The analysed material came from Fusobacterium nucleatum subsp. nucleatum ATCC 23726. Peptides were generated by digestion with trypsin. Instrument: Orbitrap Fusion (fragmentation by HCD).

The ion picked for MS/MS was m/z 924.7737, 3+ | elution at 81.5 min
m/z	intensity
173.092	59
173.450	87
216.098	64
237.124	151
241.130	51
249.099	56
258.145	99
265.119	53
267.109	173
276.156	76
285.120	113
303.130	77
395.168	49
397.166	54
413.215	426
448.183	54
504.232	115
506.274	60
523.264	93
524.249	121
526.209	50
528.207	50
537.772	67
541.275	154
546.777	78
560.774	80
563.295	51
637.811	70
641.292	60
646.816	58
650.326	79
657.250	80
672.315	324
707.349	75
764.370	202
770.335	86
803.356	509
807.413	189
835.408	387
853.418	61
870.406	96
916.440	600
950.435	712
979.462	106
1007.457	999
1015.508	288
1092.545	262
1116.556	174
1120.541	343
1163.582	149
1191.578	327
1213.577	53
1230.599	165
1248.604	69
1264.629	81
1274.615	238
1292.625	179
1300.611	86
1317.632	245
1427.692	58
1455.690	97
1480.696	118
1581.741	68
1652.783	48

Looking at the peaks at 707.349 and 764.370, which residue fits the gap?
Difference 57.021, in line with glycine (G) (residue mass 57.021).

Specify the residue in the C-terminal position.
Lysine, written K.

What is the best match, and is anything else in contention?
TRFTGSGGAN(+0.98)GIATYSNTVIMMQHEK 99%

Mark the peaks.
AT internal: 173.092
NT internal: 216.098
TY-CO internal: 237.124
b2-NH3: 241.130
HE-H2O internal: 249.099
y2-H2O: 258.145
TY internal: 265.119
HE internal: 267.109
y2: 276.156
SNT-H2O internal: 285.120
SNT internal: 303.130
QHE internal: 395.168
MQH internal: 397.166
y3: 413.215
b11(2+): 504.232
b4: 506.274
y4-H2O: 523.264
y4-NH3: 524.249
MQHE internal: 526.209
MMQH internal: 528.207
y4: 541.275
b12(2+): 560.774
b5: 563.295
b14-H2O(2+): 637.811
b14(2+): 646.816
b6: 650.326
y5: 672.315
b7: 707.349
b8: 764.370
y6: 803.356
a9: 807.413
b9: 835.408
b18-H2O(2+): 870.406
y7: 916.440
b10: 950.435
a11: 979.462
b11: 1007.457
y8: 1015.508
a12: 1092.545
y9: 1116.556
b12: 1120.541
a13: 1163.582
b13: 1191.578
y10-NH3: 1213.577
y10: 1230.599
a14: 1264.629
b14-H2O: 1274.615
b14: 1292.625
y11-NH3: 1300.611
y11: 1317.632
a15: 1427.692
b15: 1455.690
y12: 1480.696
y13: 1581.741
y14: 1652.783

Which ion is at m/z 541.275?
Ion: y4. m/z: 541.275. Corresponds to the last 4 residues (QHEK), charge 1+.

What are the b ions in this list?
b4, b5, b6, b7, b8, b9, b10, b11, b12, b13, b14 and b15.

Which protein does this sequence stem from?
Glutaconate CoA-transferase subunit B (gctB, D5RC24), residues 132 to 157.